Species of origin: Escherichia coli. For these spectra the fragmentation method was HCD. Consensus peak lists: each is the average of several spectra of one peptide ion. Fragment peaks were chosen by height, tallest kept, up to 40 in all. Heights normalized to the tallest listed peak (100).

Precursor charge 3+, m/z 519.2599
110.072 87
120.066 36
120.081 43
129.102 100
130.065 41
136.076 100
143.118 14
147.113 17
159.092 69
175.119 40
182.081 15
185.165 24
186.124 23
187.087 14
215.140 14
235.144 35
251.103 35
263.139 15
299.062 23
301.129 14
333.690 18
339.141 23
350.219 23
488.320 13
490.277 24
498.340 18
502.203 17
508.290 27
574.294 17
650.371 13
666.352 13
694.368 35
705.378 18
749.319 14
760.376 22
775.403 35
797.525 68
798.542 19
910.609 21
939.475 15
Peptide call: VLHSAWLNSHYQT [probable]
Calculated mass: 1554.7579 Da
Matched intensity: 40%
Cleavages seen: 5 of 12
Protein: Magnesium-transporting ATPase, P-type 1 (mgtA, P0ABB8)
Position in protein: 399-411
Order taken from the database: V1-H3, S4-A5, N8-Q12
Interpreted peaks:
mz,ion
120.066,y1+
749.319,y6+
350.219,b3+
508.290,b5+
694.368,b6+
490.277,b5-H2O+
185.165,a2+
339.141,NSH internal
502.203,NSHY internal
110.072,H immonium
136.076,Y immonium
159.092,W immonium